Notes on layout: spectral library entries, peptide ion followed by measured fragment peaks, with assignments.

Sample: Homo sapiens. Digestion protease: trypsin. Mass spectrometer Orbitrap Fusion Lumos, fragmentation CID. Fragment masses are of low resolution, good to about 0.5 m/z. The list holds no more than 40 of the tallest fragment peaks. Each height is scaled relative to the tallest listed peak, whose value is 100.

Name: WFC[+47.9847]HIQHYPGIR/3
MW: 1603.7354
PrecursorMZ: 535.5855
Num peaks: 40
221.2 13
244.2 5
281.1 98
289.1 13
306.1 11 a2
334.1 6 b2
335.2 6
345.2 5 y3
371.6 10 y6^2
372.2 5
377.3 5
388.1 5
415.1 7
426.6 6
427.4 11
442.2 100 y4
443.3 28 y4 13C
472.2 5
489.1 6
492.2 13
500.2 6
503.1 70
507.3 5
517.2 25
518.2 34
519.1 66
526.2 6
526.8 7
559.8 7
560.8 8 y9^2
605.3 24 y5
606.3 11 y5 13C
622.2 7 b4
636.6 10 y10^2
718.3 7
735.3 11 b5
742.4 7 y6
846.3 10 b6-NH3
983.4 7
984.5 5
Probability: 90%